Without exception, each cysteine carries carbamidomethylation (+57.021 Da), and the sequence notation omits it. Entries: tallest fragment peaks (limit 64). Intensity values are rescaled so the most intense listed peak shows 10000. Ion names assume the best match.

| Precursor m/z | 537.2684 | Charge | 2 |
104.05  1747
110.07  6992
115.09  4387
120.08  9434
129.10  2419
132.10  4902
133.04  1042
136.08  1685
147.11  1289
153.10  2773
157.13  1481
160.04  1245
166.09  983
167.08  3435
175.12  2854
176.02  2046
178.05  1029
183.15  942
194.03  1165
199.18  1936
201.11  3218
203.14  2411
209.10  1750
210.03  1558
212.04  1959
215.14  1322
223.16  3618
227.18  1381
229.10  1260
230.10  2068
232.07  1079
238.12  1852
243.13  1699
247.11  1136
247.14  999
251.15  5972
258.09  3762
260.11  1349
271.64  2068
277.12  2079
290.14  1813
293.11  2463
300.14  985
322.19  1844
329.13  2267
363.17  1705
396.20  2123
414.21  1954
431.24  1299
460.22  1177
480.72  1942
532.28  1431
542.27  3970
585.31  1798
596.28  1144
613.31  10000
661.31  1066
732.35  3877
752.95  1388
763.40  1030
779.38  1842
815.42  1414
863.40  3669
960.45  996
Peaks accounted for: immonium M (104.05), y1 (175.12), a2 (183.15), y2 (290.14), y8^2 (480.72), y4 (532.28), b5 (542.27), y5 (661.31), y6 (732.35), y7 (863.40), y8 (960.45)
Proposed sequence: IPMAELEDR (confidence 0.99)
Modifications: none | Formula: C45H76N12O16S | Precursor error: -0.0 ppm | Residues the ladder does not order: L6-E7

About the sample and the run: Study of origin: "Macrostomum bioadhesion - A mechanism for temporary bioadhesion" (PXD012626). Origin (species): Macrostomum lignano. Conditions of this sample: strain: DV1. The enzyme used for digestion was trypsin. Recorded with HCD fragmentation (instrument: Q Exactive).